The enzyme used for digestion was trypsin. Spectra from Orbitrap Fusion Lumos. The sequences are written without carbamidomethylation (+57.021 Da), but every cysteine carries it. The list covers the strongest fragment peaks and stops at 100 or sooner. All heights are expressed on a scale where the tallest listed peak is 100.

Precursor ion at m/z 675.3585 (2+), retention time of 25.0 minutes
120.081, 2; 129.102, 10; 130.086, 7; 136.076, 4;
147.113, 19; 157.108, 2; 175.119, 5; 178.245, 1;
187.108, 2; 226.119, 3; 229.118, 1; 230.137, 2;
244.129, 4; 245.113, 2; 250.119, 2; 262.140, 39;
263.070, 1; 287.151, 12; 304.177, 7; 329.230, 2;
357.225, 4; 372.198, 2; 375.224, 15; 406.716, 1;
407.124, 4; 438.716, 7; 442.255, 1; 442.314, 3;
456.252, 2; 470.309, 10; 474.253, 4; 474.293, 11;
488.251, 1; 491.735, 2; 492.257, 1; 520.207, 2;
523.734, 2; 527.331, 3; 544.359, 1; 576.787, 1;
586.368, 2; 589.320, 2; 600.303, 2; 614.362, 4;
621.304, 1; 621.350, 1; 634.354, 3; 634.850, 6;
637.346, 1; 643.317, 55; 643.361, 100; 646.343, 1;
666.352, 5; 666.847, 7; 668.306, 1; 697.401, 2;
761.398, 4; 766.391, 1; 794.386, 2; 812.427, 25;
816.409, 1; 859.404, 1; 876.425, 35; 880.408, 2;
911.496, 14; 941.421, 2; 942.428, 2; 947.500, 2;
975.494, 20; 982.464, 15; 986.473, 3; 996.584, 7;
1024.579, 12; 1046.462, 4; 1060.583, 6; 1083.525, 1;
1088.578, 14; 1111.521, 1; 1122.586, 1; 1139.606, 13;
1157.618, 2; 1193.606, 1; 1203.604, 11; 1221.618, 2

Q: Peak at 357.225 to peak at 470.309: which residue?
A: Delta = 113.084; match: leucine or isoleucine (L/I) (residue mass 113.084).

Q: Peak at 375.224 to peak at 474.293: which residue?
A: The residue matching the gap of 99.069 is valine (V), residue mass 99.068.

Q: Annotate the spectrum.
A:
mz,ion
147.11,y1 +K
262.14,y2 +D
375.22,y3 +I
474.29,y4 +V
589.32,y5 +D
880.41,y8 +GSM[+15.9949]
1193.61,y11 +TVI
357.23,b3 +RTV
470.31,b4 +I
527.33,b5 +G
614.36,b6 +S
761.40,b7 +M[+15.9949]
876.43,b8 +D
438.72,b8^2
975.49,b9 +V
488.25,b9^2
1088.58,b10 +I
1203.60,b11 +D
129.10,y1-H2O
130.09,y1-NH3
244.13,y2-H2O
245.11,y2-NH3
816.41,y8-CH4SO
697.40,b7-CH4SO
372.20,b7-H2O^2
812.43,b8-CH4SO
859.40,b8-NH3
911.50,b9-CH4SO
1024.58,b10-CH4SO
1139.61,b11-CH4SO
329.23,a3
442.31,a4
586.37,a6
947.50,a9
1060.58,a10
643.36,parent-CH4SO^2
666.35,parent-H2O^2
666.85,parent-NH3^2
407.12,int GSM[+15.9949]D

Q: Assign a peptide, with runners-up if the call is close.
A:
  RTVIGSM[+15.9949]DVIDK	confident, 99%

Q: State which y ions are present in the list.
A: y1, y2, y3, y4, y5, y8 and y11.

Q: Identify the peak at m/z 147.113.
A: At m/z 147.113 the ion is y1, which denotes the last residue (K), charge 1+.

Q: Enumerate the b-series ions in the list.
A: b3, b4, b5, b6, b7, b8, b9, b10 and b11.